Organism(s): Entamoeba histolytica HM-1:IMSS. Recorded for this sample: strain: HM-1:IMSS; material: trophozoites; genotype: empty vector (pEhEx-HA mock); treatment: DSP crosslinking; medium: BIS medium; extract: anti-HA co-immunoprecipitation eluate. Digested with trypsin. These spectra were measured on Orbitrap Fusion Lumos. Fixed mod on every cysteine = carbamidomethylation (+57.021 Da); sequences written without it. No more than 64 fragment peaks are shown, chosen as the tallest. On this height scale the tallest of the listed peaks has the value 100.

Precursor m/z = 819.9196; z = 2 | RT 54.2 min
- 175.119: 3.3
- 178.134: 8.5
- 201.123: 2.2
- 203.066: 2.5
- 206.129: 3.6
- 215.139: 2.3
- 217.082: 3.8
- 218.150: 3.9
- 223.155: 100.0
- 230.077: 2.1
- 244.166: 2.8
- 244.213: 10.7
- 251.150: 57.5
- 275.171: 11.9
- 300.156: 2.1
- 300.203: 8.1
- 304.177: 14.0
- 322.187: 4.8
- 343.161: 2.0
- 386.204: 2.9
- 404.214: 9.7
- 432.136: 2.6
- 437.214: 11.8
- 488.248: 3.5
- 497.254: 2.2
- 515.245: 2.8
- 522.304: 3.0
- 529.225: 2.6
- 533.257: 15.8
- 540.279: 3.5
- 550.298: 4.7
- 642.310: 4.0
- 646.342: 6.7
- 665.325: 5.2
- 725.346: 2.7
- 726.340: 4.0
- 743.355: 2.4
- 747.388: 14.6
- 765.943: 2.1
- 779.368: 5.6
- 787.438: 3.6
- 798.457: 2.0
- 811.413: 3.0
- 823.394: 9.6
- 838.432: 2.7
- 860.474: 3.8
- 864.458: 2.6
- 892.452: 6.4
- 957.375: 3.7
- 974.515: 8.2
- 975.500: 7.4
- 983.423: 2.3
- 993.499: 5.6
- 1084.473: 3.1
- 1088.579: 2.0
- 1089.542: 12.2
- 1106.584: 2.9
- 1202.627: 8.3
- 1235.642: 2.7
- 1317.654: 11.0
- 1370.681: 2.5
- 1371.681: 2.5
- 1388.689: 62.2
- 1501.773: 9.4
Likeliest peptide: HIADIDNITIEEGAK, confident, 99%
Chemical formula: C70H115N19O26
Theoretical neutral mass: 1637.8261 Da
Matched intensity: 81%
Bond coverage: 13 of 14
Source protein: Pyrophosphate--fructose 6-phosphate 1-phosphotransferase (EHI_000730, C4LZC2)
Residues: 20-34
Precursor neutral mass: 1637.825 Da
Marked peaks: [(201.123, "y2-NH3"), (215.139, "internal IT"), (218.150, "y2"), (223.155, "a2"), (230.077, "internal DN"), (251.150, "b2"), (275.171, "y3"), (300.156, "internal IAD"), (304.177, "b3-H2O"), (322.187, "b3"), (343.161, "internal IDN"), (386.204, "y4-H2O"), (404.214, "y4"), (437.214, "b4"), (488.248, "b9-H2O^2"), (497.254, "b9^2"), (515.245, "y5-H2O"), (522.304, "a5"), (533.257, "y5"), (550.298, "b5"), (646.342, "y6"), (665.325, "b6"), (747.388, "y7"), (779.368, "b7"), (811.413, "precursor-NH3^2"), (860.474, "y8"), (864.458, "a8"), (892.452, "b8"), (974.515, "y9"), (993.499, "b9"), (1088.579, "b10-H2O"), (1089.542, "y10"), (1106.584, "b10"), (1202.627, "y11"), (1317.654, "y12"), (1370.681, "y13-H2O"), (1371.681, "y13-H2O 13C"), (1388.689, "y13"), (1501.773, "y14")]